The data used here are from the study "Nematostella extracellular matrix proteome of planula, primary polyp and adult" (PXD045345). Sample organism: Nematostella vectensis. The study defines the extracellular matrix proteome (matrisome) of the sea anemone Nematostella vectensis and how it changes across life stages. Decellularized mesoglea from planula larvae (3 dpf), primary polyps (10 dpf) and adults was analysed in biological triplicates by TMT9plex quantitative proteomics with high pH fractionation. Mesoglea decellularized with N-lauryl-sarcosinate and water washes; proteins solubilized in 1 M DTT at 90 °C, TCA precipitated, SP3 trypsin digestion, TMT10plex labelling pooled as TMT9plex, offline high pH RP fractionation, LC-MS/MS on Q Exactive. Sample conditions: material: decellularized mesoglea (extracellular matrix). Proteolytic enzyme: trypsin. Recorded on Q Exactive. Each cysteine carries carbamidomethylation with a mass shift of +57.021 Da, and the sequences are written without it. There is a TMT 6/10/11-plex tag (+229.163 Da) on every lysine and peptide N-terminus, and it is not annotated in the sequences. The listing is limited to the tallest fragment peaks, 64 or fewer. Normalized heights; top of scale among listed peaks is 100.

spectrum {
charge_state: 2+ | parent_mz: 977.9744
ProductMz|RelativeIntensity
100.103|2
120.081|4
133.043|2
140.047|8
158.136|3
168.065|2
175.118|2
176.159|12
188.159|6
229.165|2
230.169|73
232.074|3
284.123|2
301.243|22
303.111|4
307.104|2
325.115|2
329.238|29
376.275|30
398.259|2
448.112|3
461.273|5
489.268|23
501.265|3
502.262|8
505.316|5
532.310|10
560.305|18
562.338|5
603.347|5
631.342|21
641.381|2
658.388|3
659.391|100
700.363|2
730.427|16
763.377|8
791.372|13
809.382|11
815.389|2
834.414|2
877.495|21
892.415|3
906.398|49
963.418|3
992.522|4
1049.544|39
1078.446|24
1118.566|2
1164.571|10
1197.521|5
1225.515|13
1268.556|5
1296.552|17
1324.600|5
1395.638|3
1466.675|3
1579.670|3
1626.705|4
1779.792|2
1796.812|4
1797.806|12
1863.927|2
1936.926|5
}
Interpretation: VCAACN(deam)GDFAPGEK
Confidence: firm, 99%
Modified residues: deamidation on N6; Molecular formula: C77[13C]8H133N19[15N]2O27S2; Theoretical neutral mass: 1953.9330 Da; Bond coverage: 13 of 13; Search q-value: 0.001; Precursor neutral mass: 1953.934 Da; Stretches of unproven order: none
Labelled peaks:
120.081	Imm-F
133.043	Imm-C(cam)
230.169	whole tag
232.074	internal-CA
284.123	internal-PGE
301.243	a1+
303.111	internal-CAA
329.238	b1+
376.275	y1+
448.112	internal-CN(deam)GD
461.273	a2+
489.268	b2+
505.316	y2+
532.310	a3+
560.305	b3+
562.338	y3+
603.347	a4+
631.342	b4+
641.381	y4-H2O+
659.391	y4+
730.427	y5+
763.377	a5+
791.372	b5+
877.495	y6+
906.398	b6+
963.418	b7+
992.522	y7+
1049.544	y8+
1078.446	b8+
1164.571	y9+
1197.521	a9+
1225.515	b9+
1268.556	a10+
1296.552	b10+
1324.600	y10+
1395.638	y11+
1466.675	y12+
1579.670	b13+
1626.705	y13+